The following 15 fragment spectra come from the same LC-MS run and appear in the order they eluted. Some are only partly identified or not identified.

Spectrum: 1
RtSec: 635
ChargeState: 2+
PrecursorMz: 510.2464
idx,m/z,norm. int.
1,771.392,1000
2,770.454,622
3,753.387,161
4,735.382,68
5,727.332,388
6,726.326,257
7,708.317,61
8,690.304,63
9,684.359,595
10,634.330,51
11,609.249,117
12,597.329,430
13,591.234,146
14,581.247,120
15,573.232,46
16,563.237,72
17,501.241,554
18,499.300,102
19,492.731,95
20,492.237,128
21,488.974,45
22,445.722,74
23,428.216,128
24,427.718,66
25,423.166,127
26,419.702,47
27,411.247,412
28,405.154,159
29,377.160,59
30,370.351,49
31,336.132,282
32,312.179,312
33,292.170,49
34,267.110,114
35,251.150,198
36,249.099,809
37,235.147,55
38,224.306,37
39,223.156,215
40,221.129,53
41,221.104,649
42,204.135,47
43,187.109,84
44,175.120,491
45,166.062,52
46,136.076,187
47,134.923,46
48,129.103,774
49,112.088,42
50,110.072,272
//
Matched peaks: 110.072 [Imm-H]; 112.088 [Imm-R-NH3]; 175.120 [y1+]; 221.104 [a2+]; 249.099 [b2+]; 312.179 [y2+]; 336.132 [b3+]; 405.154 [b4-H2O+]; 411.247 [y3+]; 423.166 [b4+]; 445.722 [y7-H2O++]; 501.241 [p-H2O++]; 581.247 [a5+]; 591.234 [b5-H2O+]; 597.329 [y4+]; 609.249 [b5+]; 684.359 [y5+]; 690.304 [b6-H2O+]; 708.317 [b6+]; 753.387 [y6-H2O+]; 771.392 [y6+]
Interpretation: [-18.0106]-EHSSWVHR (favoured, 65%)
Observed mass: 1018.478 Da

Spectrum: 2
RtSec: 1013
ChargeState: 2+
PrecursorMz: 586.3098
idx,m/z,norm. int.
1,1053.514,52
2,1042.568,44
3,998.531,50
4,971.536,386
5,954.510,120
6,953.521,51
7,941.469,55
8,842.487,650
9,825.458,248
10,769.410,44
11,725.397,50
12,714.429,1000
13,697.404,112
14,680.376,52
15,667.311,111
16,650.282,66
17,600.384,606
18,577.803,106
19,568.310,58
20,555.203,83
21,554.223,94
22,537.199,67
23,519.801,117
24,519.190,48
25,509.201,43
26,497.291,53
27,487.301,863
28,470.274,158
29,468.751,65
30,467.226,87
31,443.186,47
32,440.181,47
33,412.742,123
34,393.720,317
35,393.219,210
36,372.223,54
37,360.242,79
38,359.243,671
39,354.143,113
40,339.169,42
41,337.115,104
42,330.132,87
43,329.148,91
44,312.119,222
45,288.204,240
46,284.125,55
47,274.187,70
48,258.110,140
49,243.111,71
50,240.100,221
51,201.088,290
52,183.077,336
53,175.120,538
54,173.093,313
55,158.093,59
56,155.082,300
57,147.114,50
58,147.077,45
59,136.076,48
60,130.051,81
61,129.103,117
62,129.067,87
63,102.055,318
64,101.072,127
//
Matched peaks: 101.072 [Imm-Q]; 102.055 [a1+]; 158.093 [y1-NH3+]; 173.093 [a2+]; 175.120 [y1+]; 183.077 [b2-H2O+]; 201.088 [b2+]; 240.100 [int. EQ-H2O]; 243.111 [int. QN]; 258.110 [int. EQ]; 288.204 [y2+]; 312.119 [b3-H2O+]; 329.148 [int. AEQ]; 330.132 [b3+]; 359.243 [y3+]; 440.181 [b4-H2O+]; 470.274 [y4-NH3+]; 487.301 [y4+]; 554.223 [b5-H2O+]; 555.203 [b5-NH3+]; 577.803 [p-NH3++]; 600.384 [y5+]; 667.311 [b6-H2O+]; 697.404 [y6-NH3+]; 714.429 [y6+]; 825.458 [y7-NH3+]; 842.487 [y7+]; 953.521 [y8-H2O+]; 954.510 [y8-NH3+]; 971.536 [y8+]; 1042.568 [y9+]
Interpretation: EAEQNLQAIR (favoured, 75%)
Observed mass: 1170.605 Da

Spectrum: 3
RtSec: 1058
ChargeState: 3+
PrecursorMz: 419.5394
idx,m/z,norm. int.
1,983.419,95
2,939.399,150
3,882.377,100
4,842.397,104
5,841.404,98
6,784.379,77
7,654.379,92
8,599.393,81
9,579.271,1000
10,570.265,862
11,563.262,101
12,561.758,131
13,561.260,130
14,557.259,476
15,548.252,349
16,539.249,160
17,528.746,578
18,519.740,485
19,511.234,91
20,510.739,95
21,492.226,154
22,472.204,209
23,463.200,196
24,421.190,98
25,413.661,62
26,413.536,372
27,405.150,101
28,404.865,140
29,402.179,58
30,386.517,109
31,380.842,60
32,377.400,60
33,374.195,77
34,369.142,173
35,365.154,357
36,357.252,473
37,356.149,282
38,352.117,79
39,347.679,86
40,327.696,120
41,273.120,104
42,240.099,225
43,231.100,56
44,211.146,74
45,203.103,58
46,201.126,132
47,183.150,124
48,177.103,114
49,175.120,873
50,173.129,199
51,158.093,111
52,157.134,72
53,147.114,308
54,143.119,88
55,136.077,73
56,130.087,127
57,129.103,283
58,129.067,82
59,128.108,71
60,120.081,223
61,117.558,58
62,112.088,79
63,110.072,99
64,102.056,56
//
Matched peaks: 112.088 [Imm-R-NH3]; 158.093 [y1-NH3+]; 173.129 [a2+]; 175.120 [y1+]; 201.126 [b2+]; 273.120 [y2-NH3+]; 347.679 [b6++]; 374.195 [b7-H2O++]; 386.517 [y10+++]; 413.536 [p-H2O+++]; 413.661 [y7-H2O++]; 421.190 [y3+]; 463.200 [y8-H2O++]; 472.204 [y8++]; 492.226 [y4+]; 519.740 [y9-H2O++]; 528.746 [y9++]; 563.262 [y5+]; 570.265 [y10-H2O++]; 579.271 [y10++]
Interpretation: VTLVDKAAMDR with a calcium ion in place of two protons (+37.947 Da); the site is not settled (probable, 90%)
Observed mass: 1255.596 Da

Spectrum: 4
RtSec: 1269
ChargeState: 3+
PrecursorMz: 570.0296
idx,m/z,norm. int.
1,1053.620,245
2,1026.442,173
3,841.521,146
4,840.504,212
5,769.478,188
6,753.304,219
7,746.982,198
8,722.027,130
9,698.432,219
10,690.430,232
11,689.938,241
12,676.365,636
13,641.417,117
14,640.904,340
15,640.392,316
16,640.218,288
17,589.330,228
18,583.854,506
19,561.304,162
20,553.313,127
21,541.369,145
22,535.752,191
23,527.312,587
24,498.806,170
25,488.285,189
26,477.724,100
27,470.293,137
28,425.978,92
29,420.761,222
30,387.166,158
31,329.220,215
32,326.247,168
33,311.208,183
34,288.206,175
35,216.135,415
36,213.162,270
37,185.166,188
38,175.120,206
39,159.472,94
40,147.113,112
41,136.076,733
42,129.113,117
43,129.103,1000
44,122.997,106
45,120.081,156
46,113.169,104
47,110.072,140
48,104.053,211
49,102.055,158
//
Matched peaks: 129.113 [Imm-R]; 175.120 [y1+]; 216.135 [b2+]; 311.208 [b3-H2O+]; 326.247 [int. IVI]; 329.220 [b3+]; 420.761 [y9++]; 470.293 [y10++]; 498.806 [y11++]; 527.312 [y12++]; 541.369 [b5+]; 583.854 [y13++]; 640.392 [y14++]; 641.417 [y6+]; 689.938 [y15++]; 698.432 [y7+]; 769.478 [y8+]; 840.504 [y9+]; 1053.620 [y12+]
Interpretation: SKIVIIGGVAAGPKVAAR selected as M+1 (secure, 99%)
Matched intensity: 40%
Observed mass: 1707.067 Da (M+1 peak)

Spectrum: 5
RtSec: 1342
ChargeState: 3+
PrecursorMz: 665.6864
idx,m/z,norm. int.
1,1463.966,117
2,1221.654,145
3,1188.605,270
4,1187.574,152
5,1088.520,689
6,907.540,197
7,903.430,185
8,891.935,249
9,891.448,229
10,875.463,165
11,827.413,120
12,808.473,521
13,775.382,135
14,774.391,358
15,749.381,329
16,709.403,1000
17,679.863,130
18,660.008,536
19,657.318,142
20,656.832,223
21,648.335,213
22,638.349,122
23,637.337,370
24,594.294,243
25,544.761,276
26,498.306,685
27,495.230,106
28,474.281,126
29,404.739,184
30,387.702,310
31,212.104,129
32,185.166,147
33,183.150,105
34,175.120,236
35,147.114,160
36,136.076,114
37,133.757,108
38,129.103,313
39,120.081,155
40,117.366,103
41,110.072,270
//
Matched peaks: 110.072 [Imm-H]; 136.076 [Imm-Y]; 175.120 [y1+]; 212.104 [int. PN]; 387.702 [y6++]; 404.739 [b7++]; 498.306 [b4+]; 544.761 [y9++]; 594.294 [y10++]; 637.337 [y5+]; 660.008 [p-NH3+++]; 679.863 [b12++]; 709.403 [b6+]; 749.381 [y13++]; 774.391 [y6+]; 808.473 [b7+]; 875.463 [b15++]; 903.430 [y7+]; 907.540 [b8+]; 1088.520 [y9+]; 1187.574 [y10+]; 1221.654 [b11+]
Interpretation: RILDPNVVGQEHYEVAR (secure, 99%)
Matched intensity: 70%
Observed mass: 1994.037 Da

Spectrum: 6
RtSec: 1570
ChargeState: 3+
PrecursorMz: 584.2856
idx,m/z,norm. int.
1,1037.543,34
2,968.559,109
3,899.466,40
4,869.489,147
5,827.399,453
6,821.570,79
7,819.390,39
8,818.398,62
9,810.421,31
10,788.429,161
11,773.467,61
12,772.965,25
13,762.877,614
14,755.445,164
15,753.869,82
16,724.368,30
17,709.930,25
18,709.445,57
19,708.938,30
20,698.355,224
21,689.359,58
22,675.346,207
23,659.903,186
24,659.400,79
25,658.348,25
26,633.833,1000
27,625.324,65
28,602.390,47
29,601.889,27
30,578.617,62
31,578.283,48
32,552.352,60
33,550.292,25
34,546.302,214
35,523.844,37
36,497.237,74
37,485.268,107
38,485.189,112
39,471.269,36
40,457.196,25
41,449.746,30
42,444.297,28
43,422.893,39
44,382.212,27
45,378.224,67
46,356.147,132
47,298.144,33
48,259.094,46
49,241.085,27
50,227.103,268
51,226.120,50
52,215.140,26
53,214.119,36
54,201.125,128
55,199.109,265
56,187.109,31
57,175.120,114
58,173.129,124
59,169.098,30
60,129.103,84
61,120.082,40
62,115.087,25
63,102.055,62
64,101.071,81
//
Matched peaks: 102.055 [Imm-E]; 169.098 [int. PA]; 175.120 [y1+]; 199.109 [a2+]; 214.119 [int. AAA]; 226.120 [int. PAG]; 227.103 [b2+]; 241.085 [int. EE-H2O]; 259.094 [int. EE]; 298.144 [int. EPA]; 356.147 [b3+]; 449.746 [y9++]; 457.196 [a4+]; 471.269 [y5+]; 485.189 [b4+]; 485.268 [y10++]; 578.283 [p-H2O+++]; 578.617 [p-H2O+++ M+1]; 625.324 [y13-NH3++]; 633.833 [y13++]; 698.355 [y14++]; 753.869 [y15-H2O++]; 762.877 [y15++]; 810.421 [y8-NH3+]; 818.398 [y16-H2O++]; 827.399 [y16++]
Interpretation: PEEEPAEAAAERPAGAR (secure, 99%)
Matched intensity: 59%
Observed mass: 1749.835 Da

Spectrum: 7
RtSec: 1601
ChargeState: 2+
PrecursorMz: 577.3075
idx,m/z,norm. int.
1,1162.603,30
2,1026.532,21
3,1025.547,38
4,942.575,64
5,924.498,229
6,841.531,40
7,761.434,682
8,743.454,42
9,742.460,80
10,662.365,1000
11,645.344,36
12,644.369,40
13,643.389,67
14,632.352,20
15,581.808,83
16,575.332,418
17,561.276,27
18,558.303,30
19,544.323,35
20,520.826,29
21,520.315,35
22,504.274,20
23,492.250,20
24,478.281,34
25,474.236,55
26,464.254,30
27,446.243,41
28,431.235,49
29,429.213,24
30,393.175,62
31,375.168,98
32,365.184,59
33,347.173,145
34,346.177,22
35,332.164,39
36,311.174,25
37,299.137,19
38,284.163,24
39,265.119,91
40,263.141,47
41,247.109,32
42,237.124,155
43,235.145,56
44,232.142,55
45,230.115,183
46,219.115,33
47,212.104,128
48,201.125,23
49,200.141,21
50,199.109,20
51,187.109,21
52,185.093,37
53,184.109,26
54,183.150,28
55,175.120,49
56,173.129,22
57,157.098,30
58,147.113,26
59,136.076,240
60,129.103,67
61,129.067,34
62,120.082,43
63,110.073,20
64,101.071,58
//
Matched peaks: 101.071 [a2+]; 120.082 [Imm-F]; 129.067 [b2+]; 129.103 [int. VG-CO]; 136.076 [Imm-Y]; 157.098 [int. VG]; 175.120 [y1+]; 185.093 [int. SP]; 187.109 [int. VS]; 212.104 [b3-H2O+]; 230.115 [b3+]; 232.142 [y2+]; 235.145 [int. YV-CO]; 237.124 [int. TY-CO]; 247.109 [int. TY-H2O]; 263.141 [int. YV]; 265.119 [int. TY]; 284.163 [int. VSP]; 332.164 [int. SPF]; 365.184 [a4+]; 375.168 [b4-H2O+]; 393.175 [b4+]; 464.254 [a5+]; 474.236 [b5-H2O+]; 478.281 [y4+]; 492.250 [b5+]; 504.274 [y9-H2O++]; 558.303 [y5-NH3+]; 575.332 [y5+]; 645.344 [y6-NH3+]; 662.365 [y6+]; 761.434 [y7+]; 924.498 [y8+]; 1025.547 [y9+]
Interpretation: GATYVSPFVGR (secure, 99%)
Matched intensity: 78%
Observed mass: 1152.600 Da

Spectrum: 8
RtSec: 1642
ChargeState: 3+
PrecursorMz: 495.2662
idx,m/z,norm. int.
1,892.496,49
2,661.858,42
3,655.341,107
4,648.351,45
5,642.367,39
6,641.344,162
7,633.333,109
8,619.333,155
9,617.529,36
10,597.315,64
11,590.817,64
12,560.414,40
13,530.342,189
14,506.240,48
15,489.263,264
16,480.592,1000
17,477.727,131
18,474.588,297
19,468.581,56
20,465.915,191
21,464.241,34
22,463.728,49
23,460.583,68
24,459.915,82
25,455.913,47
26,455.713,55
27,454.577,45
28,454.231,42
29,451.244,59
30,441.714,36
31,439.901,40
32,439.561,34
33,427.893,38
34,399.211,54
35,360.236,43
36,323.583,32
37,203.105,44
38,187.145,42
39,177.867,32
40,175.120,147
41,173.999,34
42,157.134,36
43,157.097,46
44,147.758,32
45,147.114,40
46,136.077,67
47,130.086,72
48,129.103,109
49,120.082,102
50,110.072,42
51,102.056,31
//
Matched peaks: 175.120 [y1+]; 203.105 [b2+]; 360.236 [y3+]; 489.263 [p-H2O+++]; 530.342 [y5+]; 590.817 [y11++]; 641.344 [y12++]; 655.341 [b13++]
Interpretation: TTTTIGLVEGLGKR with a calcium ion in place of two protons (+37.947 Da); the site is not settled (uncertain, 40%)
Observed mass: 1482.777 Da

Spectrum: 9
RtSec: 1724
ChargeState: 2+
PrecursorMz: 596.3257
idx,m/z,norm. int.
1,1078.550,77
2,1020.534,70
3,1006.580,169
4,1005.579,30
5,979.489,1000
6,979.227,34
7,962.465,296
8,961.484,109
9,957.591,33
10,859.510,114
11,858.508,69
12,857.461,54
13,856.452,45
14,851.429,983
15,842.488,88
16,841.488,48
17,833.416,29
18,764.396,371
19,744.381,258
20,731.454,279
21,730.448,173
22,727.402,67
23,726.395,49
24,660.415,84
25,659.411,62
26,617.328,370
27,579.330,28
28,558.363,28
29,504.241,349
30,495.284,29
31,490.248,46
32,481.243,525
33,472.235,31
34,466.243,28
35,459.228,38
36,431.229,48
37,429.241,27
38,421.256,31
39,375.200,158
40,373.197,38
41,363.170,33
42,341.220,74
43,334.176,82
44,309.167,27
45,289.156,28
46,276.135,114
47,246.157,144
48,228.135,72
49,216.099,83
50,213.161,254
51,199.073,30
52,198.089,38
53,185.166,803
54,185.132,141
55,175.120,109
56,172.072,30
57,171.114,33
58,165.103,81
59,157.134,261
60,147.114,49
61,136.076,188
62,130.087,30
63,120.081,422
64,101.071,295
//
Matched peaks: none made
Interpretation: unassigned
Observed mass: 1190.637 Da

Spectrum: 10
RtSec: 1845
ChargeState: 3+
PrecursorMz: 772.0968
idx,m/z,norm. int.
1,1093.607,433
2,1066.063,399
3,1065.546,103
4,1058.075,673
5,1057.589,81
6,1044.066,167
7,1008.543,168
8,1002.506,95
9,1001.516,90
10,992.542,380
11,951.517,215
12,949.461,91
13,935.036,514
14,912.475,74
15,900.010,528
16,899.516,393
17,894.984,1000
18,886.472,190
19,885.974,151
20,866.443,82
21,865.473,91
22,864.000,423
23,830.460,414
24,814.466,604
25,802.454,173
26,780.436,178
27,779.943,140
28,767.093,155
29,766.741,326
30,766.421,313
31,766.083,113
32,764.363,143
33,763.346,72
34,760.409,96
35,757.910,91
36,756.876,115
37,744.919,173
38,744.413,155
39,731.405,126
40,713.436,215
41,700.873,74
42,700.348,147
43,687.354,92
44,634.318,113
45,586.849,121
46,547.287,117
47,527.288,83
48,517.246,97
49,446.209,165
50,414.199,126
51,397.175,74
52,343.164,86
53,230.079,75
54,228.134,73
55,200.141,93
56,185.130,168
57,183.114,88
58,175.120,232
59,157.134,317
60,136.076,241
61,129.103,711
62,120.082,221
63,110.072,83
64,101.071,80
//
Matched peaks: 101.071 [Imm-Q]; 175.120 [y1+]; 183.114 [b2-NH3+]; 200.141 [b2+]; 446.209 [b4+]; 517.246 [b5+]; 687.354 [b7+]; 713.436 [y13++]; 766.421 [p-NH3+++]; 814.466 [y15++]; 864.000 [y16++]; 899.516 [y17++]; 900.010 [y17++ M+1]; 935.036 [y18++]; 992.542 [y19++]; 1002.506 [b10+]; 1058.075 [y20++]
Interpretation: KAMDAAVSDLATITGQRPVITR (probable, 90%)
Matched intensity: 37%
Observed mass: 2313.269 Da

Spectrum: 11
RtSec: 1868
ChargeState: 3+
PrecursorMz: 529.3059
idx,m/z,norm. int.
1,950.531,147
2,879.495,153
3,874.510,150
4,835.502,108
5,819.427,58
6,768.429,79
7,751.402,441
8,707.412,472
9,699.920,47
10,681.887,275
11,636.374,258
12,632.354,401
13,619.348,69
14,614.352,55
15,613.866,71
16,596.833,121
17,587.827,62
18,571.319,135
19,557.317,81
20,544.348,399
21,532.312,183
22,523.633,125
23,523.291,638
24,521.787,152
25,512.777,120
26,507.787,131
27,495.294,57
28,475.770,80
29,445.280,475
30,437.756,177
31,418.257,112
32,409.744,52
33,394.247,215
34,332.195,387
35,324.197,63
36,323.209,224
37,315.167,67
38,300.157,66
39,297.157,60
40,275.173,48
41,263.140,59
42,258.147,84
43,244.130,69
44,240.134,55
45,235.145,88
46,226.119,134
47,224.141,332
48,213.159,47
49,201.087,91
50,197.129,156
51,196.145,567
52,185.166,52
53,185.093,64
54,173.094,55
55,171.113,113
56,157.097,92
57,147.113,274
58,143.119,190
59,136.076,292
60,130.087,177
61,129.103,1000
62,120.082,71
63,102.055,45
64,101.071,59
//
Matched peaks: none made
Interpretation: no peptide assigned
Observed mass: 1584.896 Da

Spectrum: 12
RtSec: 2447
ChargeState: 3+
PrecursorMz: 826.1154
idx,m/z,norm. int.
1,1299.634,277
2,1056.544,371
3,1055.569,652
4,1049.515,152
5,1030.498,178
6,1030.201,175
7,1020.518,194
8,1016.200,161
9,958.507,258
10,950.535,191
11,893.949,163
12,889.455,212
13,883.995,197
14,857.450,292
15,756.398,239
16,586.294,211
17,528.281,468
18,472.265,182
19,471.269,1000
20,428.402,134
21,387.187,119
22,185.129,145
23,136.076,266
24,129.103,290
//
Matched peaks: 185.129 [b2+]; 387.187 [int. TGLD]; 471.269 [y4+]; 528.281 [y10++]; 586.294 [y5+]; 756.398 [y7+]; 857.450 [y8+]; 950.535 [b9+]; 958.507 [y9+]; 1055.569 [y10+]; 1299.634 [y12+]
Interpretation: ALINNPDLVILDEPTTGLDPQAR selected as M+1 (probable, 90%)
Matched intensity: 59%
Observed mass: 2475.324 Da (M+1 peak)

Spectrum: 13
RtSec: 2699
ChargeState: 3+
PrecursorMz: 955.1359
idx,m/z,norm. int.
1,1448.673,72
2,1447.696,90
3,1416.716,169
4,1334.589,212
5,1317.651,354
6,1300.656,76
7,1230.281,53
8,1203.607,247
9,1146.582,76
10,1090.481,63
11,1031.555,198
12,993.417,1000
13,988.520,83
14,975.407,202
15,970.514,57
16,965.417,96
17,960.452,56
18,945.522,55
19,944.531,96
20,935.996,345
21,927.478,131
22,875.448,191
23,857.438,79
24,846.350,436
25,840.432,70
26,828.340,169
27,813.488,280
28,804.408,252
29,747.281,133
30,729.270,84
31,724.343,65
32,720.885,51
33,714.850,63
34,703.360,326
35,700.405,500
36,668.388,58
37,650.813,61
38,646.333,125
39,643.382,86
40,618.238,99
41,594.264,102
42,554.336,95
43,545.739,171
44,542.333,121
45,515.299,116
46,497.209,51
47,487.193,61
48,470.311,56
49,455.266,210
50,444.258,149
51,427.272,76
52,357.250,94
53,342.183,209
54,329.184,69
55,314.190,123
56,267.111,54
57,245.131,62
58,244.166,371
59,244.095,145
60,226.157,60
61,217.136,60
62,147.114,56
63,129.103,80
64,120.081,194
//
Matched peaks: 120.081 [Imm-F]; 129.103 [y1-H2O+]; 147.114 [y1+]; 226.157 [y2-H2O+]; 244.166 [y2+]; 267.111 [b2+]; 329.184 [int. IGTG]; 357.250 [y3+]; 487.193 [b4+]; 542.333 [y5+]; 643.382 [y6+]; 650.813 [b11-H2O++]; 700.405 [y7+]; 813.488 [y8+]; 944.531 [y9+]; 960.452 [b17++]; 1031.555 [y10+]; 1146.582 [y11+]
Interpretation: EHGYVEVFP[+15.9949]PFVVNSDSMIGTGQLPK (outside chance, 15%); EHGYVEVFPP[+15.9949]FVVNSDSMIGTGQLPK (outside chance, 15%)
Too few site-determining ions to place the modification firmly.
Observed mass: 2862.386 Da

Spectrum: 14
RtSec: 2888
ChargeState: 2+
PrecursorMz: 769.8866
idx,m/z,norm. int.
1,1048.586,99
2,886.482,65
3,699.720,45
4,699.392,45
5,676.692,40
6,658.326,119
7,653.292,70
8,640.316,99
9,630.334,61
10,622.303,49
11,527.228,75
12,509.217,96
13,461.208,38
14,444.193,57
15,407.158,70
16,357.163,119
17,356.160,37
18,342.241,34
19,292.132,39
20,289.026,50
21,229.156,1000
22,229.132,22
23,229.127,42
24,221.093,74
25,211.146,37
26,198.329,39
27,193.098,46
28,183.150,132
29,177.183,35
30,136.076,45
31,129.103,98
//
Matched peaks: 136.076 [Imm-Y]; 193.098 [a2+]; 211.146 [y2-H2O+]; 221.093 [b2+]; 229.156 [y2+]; 292.132 [b3+]; 342.241 [y3+]; 357.163 [int. PMGA]; 407.158 [b4+]; 444.193 [int. PMGAS]; 653.292 [b6+]; 886.482 [y9+]
Interpretation: GYADFVPMGASTIPL (probable, 90%)
Matched intensity: 58%
Observed mass: 1537.759 Da

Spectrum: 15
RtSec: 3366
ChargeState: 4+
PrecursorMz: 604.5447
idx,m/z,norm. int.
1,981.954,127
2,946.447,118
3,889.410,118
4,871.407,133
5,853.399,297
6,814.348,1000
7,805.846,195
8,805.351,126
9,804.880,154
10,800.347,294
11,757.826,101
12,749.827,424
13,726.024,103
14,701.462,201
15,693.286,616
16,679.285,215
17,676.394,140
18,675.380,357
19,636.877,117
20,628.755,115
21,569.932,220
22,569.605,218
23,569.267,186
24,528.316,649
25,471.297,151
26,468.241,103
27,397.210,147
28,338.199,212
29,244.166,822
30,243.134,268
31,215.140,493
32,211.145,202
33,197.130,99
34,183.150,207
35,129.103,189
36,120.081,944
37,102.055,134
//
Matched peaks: 102.055 [Imm-E]; 120.081 [Imm-F]; 129.103 [y1-H2O+]; 183.150 [int. PL-CO]; 197.130 [int. VP]; 211.145 [int. PL]; 215.140 [a2+]; 243.134 [b2+]; 244.166 [y2+]; 338.199 [y7++]; 397.210 [int. PLAD]; 471.297 [y5+]; 528.316 [y6+]; 675.380 [y7+]; 804.880 [y14++]; 853.399 [y15++]; 946.447 [y17++]; 981.954 [y18++]
Interpretation: LEPLADAPFEFTEEIFGGAVPK, carrying a calcium ion in place of two protons (+37.947 Da) at an undetermined site (uncertain, 40%)
Observed mass: 2414.150 Da

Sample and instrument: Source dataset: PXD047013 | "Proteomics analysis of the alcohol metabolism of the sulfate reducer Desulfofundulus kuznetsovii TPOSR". Source organism: Desulfofundulus sp. TPOSR. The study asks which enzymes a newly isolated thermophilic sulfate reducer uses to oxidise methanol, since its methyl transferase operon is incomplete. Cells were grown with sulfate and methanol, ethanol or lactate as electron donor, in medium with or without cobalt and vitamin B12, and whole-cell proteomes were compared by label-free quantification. Sample conditions: strain: TPOSR (DSM 110707); genome: GCF_011393055.1; material: cells; treatment: lactate (20 mM) as electron donor; time: mid-exponential phase. Cleavage enzyme: trypsin. Note that the data were acquired on Orbitrap Exploris 480 with HCD fragmentation.